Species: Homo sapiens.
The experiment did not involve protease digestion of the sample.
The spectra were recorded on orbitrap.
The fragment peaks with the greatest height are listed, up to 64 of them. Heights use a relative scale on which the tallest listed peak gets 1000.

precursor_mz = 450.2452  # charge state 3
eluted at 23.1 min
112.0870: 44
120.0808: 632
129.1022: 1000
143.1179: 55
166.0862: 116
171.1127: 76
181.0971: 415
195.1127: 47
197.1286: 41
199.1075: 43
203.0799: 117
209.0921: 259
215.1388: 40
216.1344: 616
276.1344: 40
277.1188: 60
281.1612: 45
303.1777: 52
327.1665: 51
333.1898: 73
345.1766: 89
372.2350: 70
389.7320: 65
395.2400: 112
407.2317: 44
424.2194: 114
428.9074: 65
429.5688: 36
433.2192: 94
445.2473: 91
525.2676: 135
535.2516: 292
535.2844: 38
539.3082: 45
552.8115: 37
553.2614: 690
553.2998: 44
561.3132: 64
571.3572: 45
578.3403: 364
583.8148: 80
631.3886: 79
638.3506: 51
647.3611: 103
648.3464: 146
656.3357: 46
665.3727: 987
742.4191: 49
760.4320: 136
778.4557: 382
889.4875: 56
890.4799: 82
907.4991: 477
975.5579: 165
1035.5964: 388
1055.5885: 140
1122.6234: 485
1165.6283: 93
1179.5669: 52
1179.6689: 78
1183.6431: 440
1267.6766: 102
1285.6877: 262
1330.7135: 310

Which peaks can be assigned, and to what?
112.0870 = Imm-R-NH3, 120.0808 = Imm-F, 166.0862 = y1, 199.1075 = a2, 209.0921 = b2-H2O, 216.1344 = internal-SK, 276.1344 = y2-H2O, 277.1188 = y2-NH3, 281.1612 = y4-NH3++, 327.1665 = internal-SKE-H2O, 333.1898 = y5++, 345.1766 = internal-SKE, 372.2350 = internal-SKR, 389.7320 = y6++, 407.2317 = y10+++, 424.2194 = b4-H2O, 433.2192 = y3-NH3, 445.2473 = y7-H2O++, 552.8115 = y9-H2O++, 553.2614 = b5-H2O, 553.2998 = y9-NH3++, 561.3132 = y4-NH3, 578.3403 = y4, 583.8148 = b10-NH3++, 647.3611 = y5-H2O, 648.3464 = y5-NH3, 665.3727 = y5, 778.4557 = y6, 889.4875 = y7-H2O, 890.4799 = y7-NH3, 907.4991 = y7, 1035.5964 = y8, 1055.5885 = b9, 1122.6234 = y9, 1165.6283 = b10-H2O, 1183.6431 = b10

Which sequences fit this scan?
EPSKELSKRQF (99%)